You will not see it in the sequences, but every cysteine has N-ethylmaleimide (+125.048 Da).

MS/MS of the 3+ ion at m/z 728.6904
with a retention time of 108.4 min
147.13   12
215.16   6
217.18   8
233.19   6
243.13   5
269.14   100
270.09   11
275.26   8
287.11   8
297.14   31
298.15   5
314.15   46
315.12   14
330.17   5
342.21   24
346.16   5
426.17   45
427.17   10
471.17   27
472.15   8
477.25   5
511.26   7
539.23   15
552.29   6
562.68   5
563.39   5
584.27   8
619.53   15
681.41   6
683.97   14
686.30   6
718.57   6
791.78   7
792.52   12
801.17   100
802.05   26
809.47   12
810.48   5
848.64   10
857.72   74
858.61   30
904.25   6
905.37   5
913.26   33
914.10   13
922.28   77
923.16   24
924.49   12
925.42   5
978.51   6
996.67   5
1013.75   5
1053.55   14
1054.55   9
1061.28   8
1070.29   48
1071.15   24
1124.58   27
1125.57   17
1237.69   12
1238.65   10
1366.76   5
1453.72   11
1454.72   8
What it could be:
  CLELFSELAEDKENYKK, probability 0.99
Formula: C97H150N22O33S
Calculated mass: 2183.0456 Da
Precursor error: +1.7 ppm
Intensity explained: 53%
Bonds covered: 15 of 16
Neutral mass: 2183.049 Da
Residues the ladder does not order: N14-Y15
Peaks accounted for:
147.13 y1
275.26 y2
314.15 a2
342.21 b2
471.17 b3
472.15 b3 13C
552.29 y4
562.68 y9 2+
584.27 b4
619.53 y10 2+
681.41 y5
683.97 y11 2+
718.57 y12-H2O 2+
801.17 y13 2+
809.47 y6
810.48 y6 13C
848.64 y14-H2O 2+
857.72 y14 2+
922.28 y15 2+
924.49 y7
925.42 y7 13C
978.51 y16 2+
1053.55 y8
1054.55 y8 13C
1124.58 y9
1125.57 y9 13C
1237.69 y10
1238.65 y10 13C
1366.76 y11
1453.72 y12
1454.72 y12 13C

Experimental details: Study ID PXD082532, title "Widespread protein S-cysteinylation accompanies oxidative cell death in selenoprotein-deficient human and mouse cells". Organisms in this study: Homo sapiens and Mus musculus. The sample: extract: in-gel tryptic digest. Peptides were generated by digestion with trypsin. Instrument: Orbitrap Fusion Lumos, HCD. Fragment tolerance: 0.5 m/z.